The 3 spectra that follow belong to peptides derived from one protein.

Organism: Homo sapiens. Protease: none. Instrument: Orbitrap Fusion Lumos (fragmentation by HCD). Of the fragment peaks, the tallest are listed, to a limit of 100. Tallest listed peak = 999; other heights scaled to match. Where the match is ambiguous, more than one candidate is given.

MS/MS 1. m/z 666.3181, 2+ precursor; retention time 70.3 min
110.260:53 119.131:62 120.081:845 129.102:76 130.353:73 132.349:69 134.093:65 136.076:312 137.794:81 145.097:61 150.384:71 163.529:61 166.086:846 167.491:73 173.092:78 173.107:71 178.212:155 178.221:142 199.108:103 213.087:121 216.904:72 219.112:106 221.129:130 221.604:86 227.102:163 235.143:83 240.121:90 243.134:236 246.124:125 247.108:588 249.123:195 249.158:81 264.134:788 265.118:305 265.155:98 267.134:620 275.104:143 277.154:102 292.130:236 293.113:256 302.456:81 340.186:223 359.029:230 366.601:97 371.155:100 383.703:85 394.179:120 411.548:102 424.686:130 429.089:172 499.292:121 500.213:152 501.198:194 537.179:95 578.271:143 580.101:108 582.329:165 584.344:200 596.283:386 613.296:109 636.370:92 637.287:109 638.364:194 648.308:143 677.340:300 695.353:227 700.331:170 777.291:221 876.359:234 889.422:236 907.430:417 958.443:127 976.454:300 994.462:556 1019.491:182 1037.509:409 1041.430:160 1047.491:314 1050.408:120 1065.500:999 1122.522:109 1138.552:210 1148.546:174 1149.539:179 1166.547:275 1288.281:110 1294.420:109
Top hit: EYFRVPDSATF
Confidence: 0.99
Not ruled out: -
Peak annotations:
* 166.09 = y1
* 267.13 = y2
* 637.29 = y6
* 293.11 = b2
* 596.28 = b4
* 695.35 = b5
* 907.43 = b7
* 994.46 = b8
* 1065.50 = b9
* 1166.55 = b10
* 249.12 = y2-H2O
* 275.10 = b2-H2O
* 578.27 = b4-H2O
* 677.34 = b5-H2O
* 889.42 = b7-H2O
* 976.45 = b8-H2O
* 1047.49 = b9-H2O
* 1148.55 = b10-H2O
* 265.12 = a2
* 1037.51 = a9
* 1138.55 = a10
* 145.10 = int(AT-CO)
* 173.09 = int(AT)
* 213.09 = int(PD)
* 371.16 = int(PDSA)
* 120.08 = Imm-F
* 136.08 = Imm-Y

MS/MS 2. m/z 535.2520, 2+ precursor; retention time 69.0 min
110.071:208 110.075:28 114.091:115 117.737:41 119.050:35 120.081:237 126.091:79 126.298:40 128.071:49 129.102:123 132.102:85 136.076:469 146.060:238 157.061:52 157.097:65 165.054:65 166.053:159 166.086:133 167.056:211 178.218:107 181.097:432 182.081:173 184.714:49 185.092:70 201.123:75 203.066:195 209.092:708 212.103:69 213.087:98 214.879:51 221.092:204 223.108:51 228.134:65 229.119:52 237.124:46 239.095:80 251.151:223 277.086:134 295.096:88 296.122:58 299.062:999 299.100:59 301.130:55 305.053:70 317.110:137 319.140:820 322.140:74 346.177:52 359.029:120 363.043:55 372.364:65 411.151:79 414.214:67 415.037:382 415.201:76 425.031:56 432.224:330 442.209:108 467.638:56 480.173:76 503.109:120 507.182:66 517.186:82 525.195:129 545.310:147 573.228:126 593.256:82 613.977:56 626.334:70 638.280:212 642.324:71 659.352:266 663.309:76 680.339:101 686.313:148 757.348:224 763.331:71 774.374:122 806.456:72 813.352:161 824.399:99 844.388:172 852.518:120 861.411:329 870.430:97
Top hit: [Gln->pyro-Glu]-QPSDNLLHY
Confidence: 0.99
Not ruled out: -
Peak annotations:
* 182.08 = y1
* 319.14 = y2
* 432.22 = y3
* 545.31 = y4
* 659.35 = y5
* 774.37 = y6
* 861.41 = y7
* 209.09 = b2
* 296.12 = b3
* 411.15 = b4
* 525.20 = b5
* 638.28 = b6
* 301.13 = y2-H2O
* 414.21 = y3-H2O
* 642.32 = y5-NH3
* 757.35 = y6-NH3
* 844.39 = y7-NH3
* 507.18 = b5-H2O
* 181.10 = a2
* 157.10 = int(PS-CO)
* 185.09 = int(PS)
* 203.07 = int(SD)
* 228.13 = int(NL)
* 251.15 = int(LH)
* 299.10 = int(SDN-H2O)
* 317.11 = int(SDN)
* 110.07 = Imm-H
* 136.08 = Imm-Y

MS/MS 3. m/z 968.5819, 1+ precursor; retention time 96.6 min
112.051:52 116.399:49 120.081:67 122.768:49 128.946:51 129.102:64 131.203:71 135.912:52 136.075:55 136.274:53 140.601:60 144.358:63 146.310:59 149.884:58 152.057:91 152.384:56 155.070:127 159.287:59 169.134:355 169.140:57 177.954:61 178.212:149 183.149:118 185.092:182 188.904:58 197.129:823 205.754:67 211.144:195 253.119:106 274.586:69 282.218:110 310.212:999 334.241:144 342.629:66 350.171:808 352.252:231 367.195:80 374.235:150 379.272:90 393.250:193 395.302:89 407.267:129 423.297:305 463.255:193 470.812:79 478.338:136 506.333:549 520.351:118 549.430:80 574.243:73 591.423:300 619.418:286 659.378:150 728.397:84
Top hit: LPVPVIPSF
Confidence: 0.99
Not ruled out: -
Peak annotations:
* 253.12 = y2
* 350.17 = y3
* 463.26 = y4
* 659.38 = y6
* 211.14 = b2
* 310.21 = b3
* 407.27 = b4
* 506.33 = b5
* 619.42 = b6
* 183.15 = a2
* 282.22 = a3
* 379.27 = a4
* 478.34 = a5
* 591.42 = a6
* 169.13 = int(PV-CO)
* 185.09 = int(PS)
* 197.13 = int(PV)
* 393.25 = int(PVPV)
* 120.08 = Imm-F

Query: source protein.
Intermembrane lipid transfer protein VPS13B (VPS13B, Q7Z7G8).